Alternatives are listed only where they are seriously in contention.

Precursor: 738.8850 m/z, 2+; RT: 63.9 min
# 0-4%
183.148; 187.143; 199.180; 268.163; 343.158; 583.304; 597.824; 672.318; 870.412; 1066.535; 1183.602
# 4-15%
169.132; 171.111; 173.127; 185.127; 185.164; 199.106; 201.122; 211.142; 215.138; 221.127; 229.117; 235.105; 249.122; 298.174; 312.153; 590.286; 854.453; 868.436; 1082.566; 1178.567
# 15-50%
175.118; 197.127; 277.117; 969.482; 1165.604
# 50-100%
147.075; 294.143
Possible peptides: {"VPTPTGSLTDLTFQ": "98%"}
Mods: none
Elemental formula: C66H105N15O23
Intensity explained: 83%
Backbone bonds with an ion: 7 of 13
Assignments:
m/z 147.075: y1
m/z 294.143: y2
m/z 197.127: b2
m/z 298.174: b3
m/z 854.453: b9
m/z 969.482: b10
m/z 1082.566: b11
m/z 1183.602: b12
m/z 277.117: y2-NH3
m/z 1165.604: b12-H2O
m/z 169.132: a2
m/z 171.111: int(PT-CO)
m/z 173.127: int(SL-CO)
m/z 187.143: int(LT-CO)
m/z 199.106: int(PT)
m/z 201.122: int(SL)
m/z 215.138: int(LT)
m/z 221.127: int(TF-CO)
m/z 229.117: int(DL)
m/z 249.122: int(TF)
m/z 343.158: int(PTGS)

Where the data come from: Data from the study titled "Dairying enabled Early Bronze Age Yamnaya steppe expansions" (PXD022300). Conditions of this sample: organism: Homo sapiens; material: dental calculus (ancient). Protease: trypsin. Instrument: Q Exactive HF.